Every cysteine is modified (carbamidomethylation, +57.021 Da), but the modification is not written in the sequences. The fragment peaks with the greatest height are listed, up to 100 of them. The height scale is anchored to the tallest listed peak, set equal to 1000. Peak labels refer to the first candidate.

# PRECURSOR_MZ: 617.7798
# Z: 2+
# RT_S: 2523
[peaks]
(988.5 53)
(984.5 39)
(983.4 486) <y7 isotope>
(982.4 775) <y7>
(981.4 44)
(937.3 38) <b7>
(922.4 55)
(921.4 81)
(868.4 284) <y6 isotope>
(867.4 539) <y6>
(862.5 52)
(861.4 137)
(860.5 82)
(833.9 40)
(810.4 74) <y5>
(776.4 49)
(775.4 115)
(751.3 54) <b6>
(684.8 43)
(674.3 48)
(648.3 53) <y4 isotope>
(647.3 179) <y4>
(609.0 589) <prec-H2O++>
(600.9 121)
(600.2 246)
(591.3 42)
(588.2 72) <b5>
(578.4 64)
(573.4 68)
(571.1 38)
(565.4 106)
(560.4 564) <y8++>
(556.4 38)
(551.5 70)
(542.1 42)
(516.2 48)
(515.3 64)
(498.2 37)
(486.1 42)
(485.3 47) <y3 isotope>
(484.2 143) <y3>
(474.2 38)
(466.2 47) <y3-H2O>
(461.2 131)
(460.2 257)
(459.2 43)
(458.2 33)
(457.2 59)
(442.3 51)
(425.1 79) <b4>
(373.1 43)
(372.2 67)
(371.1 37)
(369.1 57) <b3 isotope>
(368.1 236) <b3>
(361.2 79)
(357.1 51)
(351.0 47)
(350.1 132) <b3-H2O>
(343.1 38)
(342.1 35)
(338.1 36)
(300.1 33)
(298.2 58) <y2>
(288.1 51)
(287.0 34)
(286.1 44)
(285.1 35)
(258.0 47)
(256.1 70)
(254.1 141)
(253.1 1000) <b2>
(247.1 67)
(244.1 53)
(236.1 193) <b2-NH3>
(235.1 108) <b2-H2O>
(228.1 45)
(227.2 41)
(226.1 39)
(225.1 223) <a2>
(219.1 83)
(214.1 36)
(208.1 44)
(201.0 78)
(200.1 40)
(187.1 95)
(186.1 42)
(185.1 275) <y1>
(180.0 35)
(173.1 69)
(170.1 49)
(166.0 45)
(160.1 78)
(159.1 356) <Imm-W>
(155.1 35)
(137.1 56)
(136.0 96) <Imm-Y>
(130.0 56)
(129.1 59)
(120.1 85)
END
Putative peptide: DHDGYYWIR(+10.01)
Confidence in the match: firm
Chemical formula: C51[13C]6H73N11[15N]4O16; Share of listed intensity explained: 60%; Backbone bonds with an ion: 8 of 8; Species: Saccharomyces cerevisiae; Order not shown by the fragments: none

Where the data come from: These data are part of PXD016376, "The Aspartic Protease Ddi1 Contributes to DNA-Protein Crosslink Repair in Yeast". The analysed material came from Saccharomyces cerevisiae. Sample details: material: chromatin fraction. Digestion protease: trypsin. These are HCD spectra acquired on Orbitrap Fusion. Expect fragment mass errors of up to 0.5 m/z.